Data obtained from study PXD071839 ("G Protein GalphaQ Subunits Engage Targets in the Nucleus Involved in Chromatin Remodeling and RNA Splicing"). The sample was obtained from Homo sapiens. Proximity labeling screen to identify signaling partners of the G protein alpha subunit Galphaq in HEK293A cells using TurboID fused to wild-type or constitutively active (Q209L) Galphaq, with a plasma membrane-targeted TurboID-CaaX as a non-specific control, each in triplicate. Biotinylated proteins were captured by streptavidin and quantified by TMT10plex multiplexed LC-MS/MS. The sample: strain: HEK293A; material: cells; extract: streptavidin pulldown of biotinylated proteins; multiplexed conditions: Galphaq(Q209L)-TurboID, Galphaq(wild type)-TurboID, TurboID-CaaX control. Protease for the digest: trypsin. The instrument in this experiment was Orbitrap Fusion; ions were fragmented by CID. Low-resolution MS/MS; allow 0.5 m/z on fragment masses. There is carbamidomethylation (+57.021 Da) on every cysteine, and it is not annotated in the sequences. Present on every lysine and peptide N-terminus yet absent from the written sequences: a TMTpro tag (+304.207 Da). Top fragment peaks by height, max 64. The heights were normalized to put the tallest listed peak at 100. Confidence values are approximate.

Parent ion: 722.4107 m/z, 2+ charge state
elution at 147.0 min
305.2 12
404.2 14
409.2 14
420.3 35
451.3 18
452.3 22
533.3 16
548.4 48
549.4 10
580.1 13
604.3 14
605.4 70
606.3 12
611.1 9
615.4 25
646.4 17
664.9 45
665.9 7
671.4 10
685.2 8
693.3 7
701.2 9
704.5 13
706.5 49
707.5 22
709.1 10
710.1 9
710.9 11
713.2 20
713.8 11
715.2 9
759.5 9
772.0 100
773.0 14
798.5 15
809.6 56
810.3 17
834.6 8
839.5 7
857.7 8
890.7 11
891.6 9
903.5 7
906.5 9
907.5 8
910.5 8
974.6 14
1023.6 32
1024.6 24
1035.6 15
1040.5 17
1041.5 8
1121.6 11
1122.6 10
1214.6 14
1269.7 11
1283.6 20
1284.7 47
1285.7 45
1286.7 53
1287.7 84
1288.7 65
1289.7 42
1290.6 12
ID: VLELFESFR
Match confidence: high, 90%
Mods: only the fixed ones
Chemical formula: C62[13C]7H107N13[15N]2O18
Calculated monoisotopic mass: 1442.8094 Da
Mass error: -1.8 ppm
Matched intensity: 11%
Cleavages seen: 6 of 8
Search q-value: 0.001
Species: Homo sapiens
Neutral mass: 1442.807 Da
Matched peaks: {"646.4": "b3", "1040.5": "y8", "1035.6": "b6", "798.5": "y6", "404.2": "b1", "409.2": "y3", "305.2": "y2-NH3", "1269.7": "b8", "759.5": "b4", "906.5": "b5", "685.2": "y5", "1041.5": "y8 iso1", "910.5": "y7-NH3"}